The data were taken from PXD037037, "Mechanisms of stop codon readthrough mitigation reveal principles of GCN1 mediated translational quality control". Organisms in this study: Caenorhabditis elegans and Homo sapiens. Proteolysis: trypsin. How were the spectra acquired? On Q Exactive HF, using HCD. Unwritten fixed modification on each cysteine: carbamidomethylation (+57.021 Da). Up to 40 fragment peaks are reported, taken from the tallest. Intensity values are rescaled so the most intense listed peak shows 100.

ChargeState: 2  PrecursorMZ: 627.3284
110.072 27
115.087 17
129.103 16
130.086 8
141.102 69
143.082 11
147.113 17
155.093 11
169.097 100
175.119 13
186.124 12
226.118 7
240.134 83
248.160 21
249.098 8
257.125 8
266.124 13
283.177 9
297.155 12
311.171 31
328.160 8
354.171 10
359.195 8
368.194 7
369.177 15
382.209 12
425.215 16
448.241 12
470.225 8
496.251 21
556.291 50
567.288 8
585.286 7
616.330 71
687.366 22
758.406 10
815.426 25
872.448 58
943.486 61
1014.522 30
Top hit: AAPAAGGAAPAAETK 0.99
PTMs: none; Chemical formula: C53H88N16O19; Matched intensity: 87%; Bonds covered: 11 of 14; Protein: Large ribosomal subunit protein P1 (rplp-1, P91913); Protein's organism: Caenorhabditis elegans
Interpreted peaks:
ion	m/z
int AP	169.10
b3	240.13
y6	616.33
int AP-28	141.10
y11	943.49
y10	872.45
y13^2	556.29
b4	311.17
y12	1014.52
y9	815.43
y7	687.37
y2	248.16
b7	496.25
y1	147.11
a2	115.09
y1-18	129.10
int PAAGGA	425.22
int PAAE	369.18
y4	448.24
int PAAG	297.16
b5	382.21
b2	143.08
y8	758.41
a4	283.18
b8	567.29
y1-17	130.09
int AAGG	257.13
y3-18	359.20
int PAAET	470.23